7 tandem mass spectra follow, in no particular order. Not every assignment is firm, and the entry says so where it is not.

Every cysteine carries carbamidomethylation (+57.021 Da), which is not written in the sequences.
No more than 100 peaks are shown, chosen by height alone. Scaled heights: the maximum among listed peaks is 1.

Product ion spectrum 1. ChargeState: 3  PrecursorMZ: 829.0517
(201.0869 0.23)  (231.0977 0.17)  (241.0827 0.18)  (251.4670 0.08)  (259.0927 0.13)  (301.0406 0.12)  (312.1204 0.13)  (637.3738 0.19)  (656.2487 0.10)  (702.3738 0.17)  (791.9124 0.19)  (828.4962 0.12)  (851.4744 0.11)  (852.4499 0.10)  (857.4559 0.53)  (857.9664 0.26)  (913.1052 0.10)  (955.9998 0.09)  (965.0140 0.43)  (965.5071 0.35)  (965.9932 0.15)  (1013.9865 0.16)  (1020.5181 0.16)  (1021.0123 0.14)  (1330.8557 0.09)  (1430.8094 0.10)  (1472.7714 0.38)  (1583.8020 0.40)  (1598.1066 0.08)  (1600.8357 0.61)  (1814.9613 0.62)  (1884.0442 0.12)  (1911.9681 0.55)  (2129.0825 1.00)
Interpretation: EEAENTLQS[+79.9663]FR[+6.0201]QDVDNASLAR[+6.0201] 90%
Modified residues: phosphorylation on S9, a heavy SILAC label on R11 and a heavy SILAC label on R21
Calculated mass: 2484.1321 Da
Explained intensity: 66%
Cleavages seen: 5 of 20
Explained peaks: 201.0869 (internal EA) | 231.0977 (a2) | 241.0827 (b2-H2O) | 259.0927 (b2) | 312.1204 (b3-H2O) | 637.3738 (y6) | 656.2487 (b6-H2O) | 702.3738 (y12++) | 851.4744 (y8) | 857.4559 (y15-H3PO4++) | 965.0140 (y17-H3PO4++) | 965.5071 (y17-H3PO4++ iso1) | 1013.9865 (y17++) | 1472.7714 (y13-H3PO4) | 1600.8357 (y14-H3PO4) | 1814.9613 (y16-H3PO4) | 2129.0825 (y19-H3PO4)

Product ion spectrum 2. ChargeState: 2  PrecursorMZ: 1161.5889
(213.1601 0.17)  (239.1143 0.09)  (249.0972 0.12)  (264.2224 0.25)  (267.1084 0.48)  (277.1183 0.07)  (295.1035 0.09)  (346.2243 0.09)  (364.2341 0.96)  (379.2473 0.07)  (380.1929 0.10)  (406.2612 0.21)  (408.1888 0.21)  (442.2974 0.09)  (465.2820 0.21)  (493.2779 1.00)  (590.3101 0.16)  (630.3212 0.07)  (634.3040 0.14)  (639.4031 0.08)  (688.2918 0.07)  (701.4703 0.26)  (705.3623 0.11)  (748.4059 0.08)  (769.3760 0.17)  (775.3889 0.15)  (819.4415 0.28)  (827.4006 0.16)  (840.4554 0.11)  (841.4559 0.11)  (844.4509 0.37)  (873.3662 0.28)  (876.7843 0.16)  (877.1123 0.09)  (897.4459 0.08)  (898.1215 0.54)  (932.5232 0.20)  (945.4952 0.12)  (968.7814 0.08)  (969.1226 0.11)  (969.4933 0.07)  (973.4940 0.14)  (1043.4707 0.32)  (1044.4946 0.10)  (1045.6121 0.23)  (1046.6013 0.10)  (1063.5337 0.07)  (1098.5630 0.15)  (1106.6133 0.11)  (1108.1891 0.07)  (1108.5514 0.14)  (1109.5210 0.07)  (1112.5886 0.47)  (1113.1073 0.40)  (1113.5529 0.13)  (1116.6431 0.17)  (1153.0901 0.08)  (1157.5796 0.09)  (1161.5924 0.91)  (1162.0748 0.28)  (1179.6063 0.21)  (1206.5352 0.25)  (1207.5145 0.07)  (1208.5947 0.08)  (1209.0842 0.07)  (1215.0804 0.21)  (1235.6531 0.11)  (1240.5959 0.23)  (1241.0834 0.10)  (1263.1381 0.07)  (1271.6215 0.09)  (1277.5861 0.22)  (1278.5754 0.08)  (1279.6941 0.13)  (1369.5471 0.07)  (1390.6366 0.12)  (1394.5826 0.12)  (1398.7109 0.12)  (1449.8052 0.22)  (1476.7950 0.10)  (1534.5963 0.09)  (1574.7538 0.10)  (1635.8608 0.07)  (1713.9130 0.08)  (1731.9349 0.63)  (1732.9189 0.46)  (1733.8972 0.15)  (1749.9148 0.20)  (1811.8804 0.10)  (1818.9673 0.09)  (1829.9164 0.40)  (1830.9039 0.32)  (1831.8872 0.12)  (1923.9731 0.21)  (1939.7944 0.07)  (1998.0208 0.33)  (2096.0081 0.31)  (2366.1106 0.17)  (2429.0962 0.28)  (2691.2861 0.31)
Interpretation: LIHEPSAALLAYGIGQDS[+79.9663]PTGK[+4.0251] 98%
Modified residues: phosphorylation on S18 and a SILAC label on K22
Calculated mass: 2321.1606 Da
Explained intensity: 53%
Cleavages seen: 13 of 21
Explained peaks: 239.1143 (internal HE-CO) | 249.0972 (internal HE-H2O) | 267.1084 (internal HE) | 346.2243 (b3-H2O) | 364.2341 (b3) | 380.1929 (internal IHE) | 406.2612 (y4) | 465.2820 (a4) | 493.2779 (b4) | 590.3101 (y6-H3PO4) | 688.2918 (y6) | 748.4059 (b7) | 775.3889 (y8-H3PO4) | 819.4415 (b8) | 873.3662 (y8) | 932.5232 (b9) | 945.4952 (y10-H3PO4) | 1043.4707 (y10) | 1045.6121 (b10) | 1108.5514 (y11-H3PO4) | 1112.5886 (parent-H3PO4++) | 1116.6431 (b11) | 1153.0901 (parent-NH3++) | 1161.5924 (parent++) | 1179.6063 (y12-H3PO4) | 1206.5352 (y11) | 1277.5861 (y12) | 1279.6941 (b12) | 1390.6366 (y13) | 1449.8052 (b14) | 1476.7950 (y15-H3PO4) | 1574.7538 (y15) | 1731.9349 (b17-H2O) | 1749.9148 (b17) | 1811.8804 (y18-H2O) | 1818.9673 (b18-H3PO4) | 1829.9164 (y18) | 1998.0208 (y20-H3PO4) | 2096.0081 (y20)

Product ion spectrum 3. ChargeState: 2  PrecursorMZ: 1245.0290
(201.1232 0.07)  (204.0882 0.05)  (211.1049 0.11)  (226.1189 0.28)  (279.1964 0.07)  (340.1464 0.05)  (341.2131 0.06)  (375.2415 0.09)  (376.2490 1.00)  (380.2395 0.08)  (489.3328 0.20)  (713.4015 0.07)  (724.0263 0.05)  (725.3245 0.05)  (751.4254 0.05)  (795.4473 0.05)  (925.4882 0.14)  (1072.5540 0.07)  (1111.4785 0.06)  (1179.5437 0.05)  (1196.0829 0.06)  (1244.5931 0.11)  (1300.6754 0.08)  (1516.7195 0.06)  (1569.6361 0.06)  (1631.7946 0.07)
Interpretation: GLFS[+79.9663]DEEDSEDLFSSQSASNLK[+4.0251] 75%; or GLFSDEEDS[+79.9663]EDLFSSQSASNLK[+4.0251] 15%
Explained peaks (first sequence): 751.4254 (y7) | 925.4882 (y9) | 1072.5540 (y10) | 1300.6754 (y12) | 1516.7195 (y14) | 1631.7946 (y15)

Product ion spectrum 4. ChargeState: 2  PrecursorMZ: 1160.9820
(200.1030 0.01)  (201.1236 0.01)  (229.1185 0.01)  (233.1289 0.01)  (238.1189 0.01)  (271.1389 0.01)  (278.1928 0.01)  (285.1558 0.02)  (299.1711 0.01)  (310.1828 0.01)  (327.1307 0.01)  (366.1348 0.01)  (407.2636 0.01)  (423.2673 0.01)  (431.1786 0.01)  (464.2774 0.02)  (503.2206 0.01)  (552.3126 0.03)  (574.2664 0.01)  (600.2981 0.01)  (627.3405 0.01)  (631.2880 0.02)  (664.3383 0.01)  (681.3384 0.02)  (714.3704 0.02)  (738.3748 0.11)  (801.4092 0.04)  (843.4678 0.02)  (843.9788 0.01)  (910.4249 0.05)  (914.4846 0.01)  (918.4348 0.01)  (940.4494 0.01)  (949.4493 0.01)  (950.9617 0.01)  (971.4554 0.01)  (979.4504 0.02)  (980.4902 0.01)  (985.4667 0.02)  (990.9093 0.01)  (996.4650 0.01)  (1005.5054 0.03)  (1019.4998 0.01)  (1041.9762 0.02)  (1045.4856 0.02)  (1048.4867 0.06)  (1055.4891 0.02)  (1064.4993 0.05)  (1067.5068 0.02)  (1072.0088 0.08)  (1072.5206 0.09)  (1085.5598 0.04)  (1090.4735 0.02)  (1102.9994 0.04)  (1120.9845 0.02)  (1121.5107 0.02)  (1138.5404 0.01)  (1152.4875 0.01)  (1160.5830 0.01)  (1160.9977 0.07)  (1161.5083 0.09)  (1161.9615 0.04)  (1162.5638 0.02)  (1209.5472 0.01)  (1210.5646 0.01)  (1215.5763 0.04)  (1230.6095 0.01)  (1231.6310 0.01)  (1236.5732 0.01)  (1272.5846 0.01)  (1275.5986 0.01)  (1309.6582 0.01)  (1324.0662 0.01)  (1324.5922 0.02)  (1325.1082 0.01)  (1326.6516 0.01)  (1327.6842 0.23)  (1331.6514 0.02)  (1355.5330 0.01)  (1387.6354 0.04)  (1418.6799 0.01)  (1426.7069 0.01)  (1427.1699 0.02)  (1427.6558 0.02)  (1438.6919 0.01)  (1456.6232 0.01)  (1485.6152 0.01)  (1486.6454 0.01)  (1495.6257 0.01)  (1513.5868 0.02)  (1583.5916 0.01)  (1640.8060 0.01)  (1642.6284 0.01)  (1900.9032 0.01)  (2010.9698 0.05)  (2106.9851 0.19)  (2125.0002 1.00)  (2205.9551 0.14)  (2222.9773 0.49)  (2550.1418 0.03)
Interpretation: DLSGNLWER[+6.0201]S[+79.9663]S[+79.9663]GDGEELER[+6.0201] 80%; or DLS[+79.9663]GNLWER[+6.0201]SS[+79.9663]GDGEELER[+6.0201] 5%
Explained peaks (first sequence): 201.1236 (a2) | 229.1185 (b2) | 310.1828 (y2) | 423.2673 (y3) | 552.3126 (y4) | 600.2981 (b6) | 738.3748 (y6) | 910.4249 (y8) | 979.4504 (y9-H3PO4) | 1485.6152 (b13-H3PO4) | 1583.5916 (b13) | 2205.9551 (y18)

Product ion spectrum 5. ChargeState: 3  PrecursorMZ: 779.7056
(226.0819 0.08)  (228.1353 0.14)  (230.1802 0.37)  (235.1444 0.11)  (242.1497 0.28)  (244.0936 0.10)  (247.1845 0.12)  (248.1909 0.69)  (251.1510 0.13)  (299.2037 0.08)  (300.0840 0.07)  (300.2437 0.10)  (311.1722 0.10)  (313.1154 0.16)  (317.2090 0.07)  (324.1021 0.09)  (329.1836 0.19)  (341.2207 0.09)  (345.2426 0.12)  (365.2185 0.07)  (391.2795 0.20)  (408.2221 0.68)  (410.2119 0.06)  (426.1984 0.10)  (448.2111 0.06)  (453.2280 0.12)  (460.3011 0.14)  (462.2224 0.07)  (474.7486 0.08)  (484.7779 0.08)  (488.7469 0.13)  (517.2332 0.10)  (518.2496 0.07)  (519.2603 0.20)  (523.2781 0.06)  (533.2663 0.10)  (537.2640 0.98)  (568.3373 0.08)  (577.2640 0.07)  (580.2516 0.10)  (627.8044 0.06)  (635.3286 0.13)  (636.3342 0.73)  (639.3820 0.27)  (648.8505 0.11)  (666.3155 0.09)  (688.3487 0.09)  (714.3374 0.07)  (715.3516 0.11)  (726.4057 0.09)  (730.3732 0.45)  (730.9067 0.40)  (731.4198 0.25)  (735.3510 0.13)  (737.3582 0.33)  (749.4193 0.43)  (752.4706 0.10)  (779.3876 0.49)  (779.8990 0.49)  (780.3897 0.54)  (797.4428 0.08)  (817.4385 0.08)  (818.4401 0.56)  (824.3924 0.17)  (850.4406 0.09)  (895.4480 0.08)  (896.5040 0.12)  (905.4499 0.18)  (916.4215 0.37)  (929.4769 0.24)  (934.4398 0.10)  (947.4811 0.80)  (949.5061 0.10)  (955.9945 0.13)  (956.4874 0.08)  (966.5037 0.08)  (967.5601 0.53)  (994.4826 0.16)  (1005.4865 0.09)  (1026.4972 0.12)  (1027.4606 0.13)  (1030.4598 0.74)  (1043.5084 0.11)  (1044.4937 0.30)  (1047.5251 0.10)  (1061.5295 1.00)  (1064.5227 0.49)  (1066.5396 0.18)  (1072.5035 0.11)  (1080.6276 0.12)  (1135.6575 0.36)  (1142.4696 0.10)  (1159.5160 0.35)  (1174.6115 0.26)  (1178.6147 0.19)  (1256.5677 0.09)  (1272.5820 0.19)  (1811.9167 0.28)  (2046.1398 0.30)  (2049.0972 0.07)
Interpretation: VAASPK[+4.0251]S[+79.9663]PTAALNES[+79.9663]LVECPK[+4.0251] 90%; or VAAS[+79.9663]PK[+4.0251]SPTAALNES[+79.9663]LVECPK[+4.0251] 5%
Modified residues: a SILAC label on K6, phosphorylation on S7, phosphorylation on S15 and a SILAC label on K21
Calculated mass: 2336.0976 Da
Explained intensity: 51%
Cleavages seen: 12 of 20
Explained peaks (first sequence): 226.0819 (internal NE-H2O) | 228.1353 (internal LN) | 230.1802 (y2-H2O) | 242.1497 (b3) | 244.0936 (internal NE) | 248.1909 (y2) | 311.1722 (b4-H2O) | 329.1836 (b4) | 408.2221 (y3) | 453.2280 (b9-H2O++) | 462.2224 (b9++) | 488.7469 (b10-H2O++) | 519.2603 (y4-H2O) | 533.2663 (b11++) | 537.2640 (y4) | 580.2516 (y9++) | 636.3342 (y5) | 666.3155 (internal PK[+4.0251]S[+79.9663]PTA) | 731.4198 (y6-H2O) | 749.4193 (y6) | 818.4401 (y7-H3PO4) | 896.5040 (b10-H3PO4) | 905.4499 (b9-H2O) | 916.4215 (y7) | 947.4811 (y8-H3PO4) | 955.9945 (y17-H3PO4++) | 967.5601 (b11-H3PO4) | 994.4826 (b10) | 1027.4606 (y8-H2O) | 1047.5251 (b11-H2O) | 1061.5295 (y9-H3PO4) | 1080.6276 (b12-H3PO4) | 1142.4696 (y9-NH3) | 1159.5160 (y9) | 1174.6115 (y10-H3PO4) | 1178.6147 (b12) | 1272.5820 (y10)

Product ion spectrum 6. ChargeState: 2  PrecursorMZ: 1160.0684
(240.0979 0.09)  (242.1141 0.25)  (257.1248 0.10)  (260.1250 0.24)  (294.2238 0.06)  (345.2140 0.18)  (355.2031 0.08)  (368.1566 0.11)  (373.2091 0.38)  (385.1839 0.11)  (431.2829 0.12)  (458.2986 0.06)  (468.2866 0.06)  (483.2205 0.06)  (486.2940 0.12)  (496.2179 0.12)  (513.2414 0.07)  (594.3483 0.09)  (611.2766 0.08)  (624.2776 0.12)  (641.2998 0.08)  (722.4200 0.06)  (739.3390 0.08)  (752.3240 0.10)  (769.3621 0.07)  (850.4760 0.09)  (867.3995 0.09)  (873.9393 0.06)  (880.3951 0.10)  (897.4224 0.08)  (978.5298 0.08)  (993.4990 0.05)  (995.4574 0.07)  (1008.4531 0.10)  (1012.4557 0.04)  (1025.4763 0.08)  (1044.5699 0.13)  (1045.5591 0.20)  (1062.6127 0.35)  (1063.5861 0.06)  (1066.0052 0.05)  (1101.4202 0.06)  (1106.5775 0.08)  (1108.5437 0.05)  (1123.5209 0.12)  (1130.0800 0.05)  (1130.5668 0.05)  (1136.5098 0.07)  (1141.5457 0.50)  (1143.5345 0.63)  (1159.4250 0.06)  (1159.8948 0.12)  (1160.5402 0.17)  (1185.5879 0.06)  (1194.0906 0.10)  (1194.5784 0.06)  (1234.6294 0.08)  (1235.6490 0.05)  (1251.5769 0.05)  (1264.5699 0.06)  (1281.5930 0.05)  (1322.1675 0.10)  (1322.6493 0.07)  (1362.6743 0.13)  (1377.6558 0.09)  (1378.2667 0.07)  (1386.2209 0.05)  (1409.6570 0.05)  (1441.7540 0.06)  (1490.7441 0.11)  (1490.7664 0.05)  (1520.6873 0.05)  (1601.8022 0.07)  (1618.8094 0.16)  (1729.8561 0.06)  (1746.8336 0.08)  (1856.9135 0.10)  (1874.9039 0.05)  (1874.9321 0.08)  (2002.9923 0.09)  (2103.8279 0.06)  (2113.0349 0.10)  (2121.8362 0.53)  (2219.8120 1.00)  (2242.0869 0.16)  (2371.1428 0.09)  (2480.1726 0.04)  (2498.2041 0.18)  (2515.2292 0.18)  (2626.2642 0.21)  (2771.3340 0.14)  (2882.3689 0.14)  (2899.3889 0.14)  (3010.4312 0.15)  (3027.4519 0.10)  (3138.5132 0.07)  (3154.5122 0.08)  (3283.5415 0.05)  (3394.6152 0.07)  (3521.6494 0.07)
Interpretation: QQQQQQQQQQQQQQHSAVL 90%
Modified residues: none
Calculated mass: 2318.1112 Da
Explained intensity: 13%
Cleavages seen: 9 of 18
Explained peaks: 240.0979 (b2-NH3) | 257.1248 (b2) | 368.1566 (b3-NH3) | 385.1839 (b3) | 496.2179 (b4-NH3) | 513.2414 (b4) | 624.2776 (b5-NH3) | 641.2998 (b5) | 752.3240 (b6-NH3) | 769.3621 (b6) | 880.3951 (b7-NH3) | 897.4224 (b7) | 1008.4531 (b8-NH3) | 1025.4763 (b8) | 1136.5098 (b9-NH3) | 1264.5699 (b10-NH3) | 1281.5930 (b10) | 1409.6570 (b11) | 1520.6873 (b12-NH3)

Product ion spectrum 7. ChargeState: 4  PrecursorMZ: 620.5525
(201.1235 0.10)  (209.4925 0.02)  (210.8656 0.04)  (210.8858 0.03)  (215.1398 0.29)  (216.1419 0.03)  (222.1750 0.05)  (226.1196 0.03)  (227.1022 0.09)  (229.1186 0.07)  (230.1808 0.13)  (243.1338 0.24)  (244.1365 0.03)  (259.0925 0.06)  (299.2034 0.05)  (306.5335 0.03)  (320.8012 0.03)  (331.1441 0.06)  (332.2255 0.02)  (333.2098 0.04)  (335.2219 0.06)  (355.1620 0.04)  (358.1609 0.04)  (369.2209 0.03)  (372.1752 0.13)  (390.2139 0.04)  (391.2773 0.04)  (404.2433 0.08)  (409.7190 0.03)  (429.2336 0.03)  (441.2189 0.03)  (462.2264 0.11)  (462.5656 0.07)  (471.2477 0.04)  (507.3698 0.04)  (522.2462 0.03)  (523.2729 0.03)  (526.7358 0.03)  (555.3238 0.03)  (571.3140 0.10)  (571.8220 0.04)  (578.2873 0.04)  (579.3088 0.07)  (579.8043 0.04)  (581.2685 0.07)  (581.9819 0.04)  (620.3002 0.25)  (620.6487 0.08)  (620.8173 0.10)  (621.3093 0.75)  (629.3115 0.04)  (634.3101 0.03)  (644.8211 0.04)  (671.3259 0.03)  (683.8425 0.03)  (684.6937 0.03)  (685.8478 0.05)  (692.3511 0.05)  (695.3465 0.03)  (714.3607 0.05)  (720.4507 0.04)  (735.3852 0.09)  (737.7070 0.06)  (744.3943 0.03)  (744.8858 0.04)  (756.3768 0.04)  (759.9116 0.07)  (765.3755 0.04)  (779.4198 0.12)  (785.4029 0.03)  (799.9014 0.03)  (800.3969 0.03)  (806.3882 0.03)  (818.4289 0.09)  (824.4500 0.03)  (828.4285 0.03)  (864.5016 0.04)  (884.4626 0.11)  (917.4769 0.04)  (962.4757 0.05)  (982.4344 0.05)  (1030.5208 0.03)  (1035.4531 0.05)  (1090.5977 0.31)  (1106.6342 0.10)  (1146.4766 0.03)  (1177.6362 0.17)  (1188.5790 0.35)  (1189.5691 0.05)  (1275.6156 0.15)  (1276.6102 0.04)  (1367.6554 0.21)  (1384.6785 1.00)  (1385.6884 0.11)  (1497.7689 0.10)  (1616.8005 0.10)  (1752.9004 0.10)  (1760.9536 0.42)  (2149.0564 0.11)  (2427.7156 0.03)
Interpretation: GICPK[+4.0251]S[+79.9663]PSAIPEQNHSLNDQAK[+4.0251] 80%; or GICPK[+4.0251]SPS[+79.9663]AIPEQNHSLNDQAK[+4.0251] 10%
Explained peaks (first sequence): 222.1750 (y2) | 331.1441 (b3) | 332.2255 (y3-H2O) | 333.2098 (y3-NH3) | 355.1620 (b6-H2O++) | 390.2139 (y7++) | 462.2264 (y12+++) | 579.3088 (y5) | 581.2685 (internal PK[+4.0251]S[+79.9663]PS) | 634.3101 (b17+++) | 683.8425 (y12-H2O++) | 779.4198 (y7) | 828.4285 (y15++) | 884.4626 (b9-H3PO4) | 982.4344 (b9) | 1030.5208 (y9) | 1367.6554 (y12-NH3) | 1384.6785 (y12) | 1385.6884 (y12 iso1) | 1497.7689 (y13) | 1752.9004 (y16) | 2149.0564 (y19)

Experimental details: Sample: Homo sapiens. The proteins underwent trypsin digestion. Spectrometer: Q Exactive HF-X. Charge deconvolution was applied to those fragments whose charge was readable.